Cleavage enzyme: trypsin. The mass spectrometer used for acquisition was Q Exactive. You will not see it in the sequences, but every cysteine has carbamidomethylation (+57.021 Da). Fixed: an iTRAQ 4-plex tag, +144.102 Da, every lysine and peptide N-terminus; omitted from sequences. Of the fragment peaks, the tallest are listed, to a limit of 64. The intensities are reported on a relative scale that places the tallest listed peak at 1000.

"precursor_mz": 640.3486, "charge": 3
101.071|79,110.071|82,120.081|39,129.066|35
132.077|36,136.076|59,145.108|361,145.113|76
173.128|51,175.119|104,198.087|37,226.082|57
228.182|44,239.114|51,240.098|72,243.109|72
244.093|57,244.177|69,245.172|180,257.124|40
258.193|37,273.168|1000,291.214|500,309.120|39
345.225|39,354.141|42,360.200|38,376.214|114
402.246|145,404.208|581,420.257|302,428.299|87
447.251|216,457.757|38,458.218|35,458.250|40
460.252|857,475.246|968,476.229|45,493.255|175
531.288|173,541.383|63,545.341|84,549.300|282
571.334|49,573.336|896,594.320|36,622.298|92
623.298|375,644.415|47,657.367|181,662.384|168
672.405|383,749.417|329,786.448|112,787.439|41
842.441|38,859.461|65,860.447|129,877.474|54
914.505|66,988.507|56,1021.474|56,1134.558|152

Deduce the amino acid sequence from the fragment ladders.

From precursor m/z 640.3486 and charge 3+, the neutral mass comes to 1918.024 Da.

From the C-terminus, the y series, with water plus one proton (19.018) as its origin:
y1 291.214: +272.196 = K(+144.10)
y2 420.257: +129.043 = E
y3 549.300: +129.043 = E
y4 662.384: +113.084 = L/I
y5 749.417: +87.033 = S
y6 877.474: +128.057 = Q
From the final y ion to the full peptide (MH+): 1041.56 = unidentified residues

Start at 1.007 (a proton) and follow the b series from the N-terminus:
b1 244.177: +243.170 = V with the terminal +144.10
b2 345.225: +101.048 = T
b3 460.252: +115.027 = D
b4 573.336: +113.084 = L/I
b5 672.405: +99.069 = V
b6 786.448: +114.043 = N
b7 914.505: +128.057 = Q

From b 914.505, y 877.474 and the neutral mass: 128.06 = Q

The matching sequence is VTDLVNQQQSLEEK, which has a calculated mass of 1918.025 Da. Telling L from I takes more than these masses.

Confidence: near certain
Ions assigned: 101.071 is Q immonium; 145.108 is whole tag; 243.109 is int(NQ); 244.177 is b1+; 257.124 is int(QQ); 291.214 is y1+; 345.225 is b2+; 402.246 is y2-H2O+; 420.257 is y2+; 460.252 is b3+; 531.288 is y3-H2O+; 545.341 is a4+; 549.300 is y3+; 573.336 is b4+; 662.384 is y4+; 672.405 is b5+; 749.417 is y5+; 786.448 is b6+; 859.461 is y6-H2O+; 860.447 is y6-NH3+; 877.474 is y6+; 914.505 is b7+; 988.507 is y7-NH3+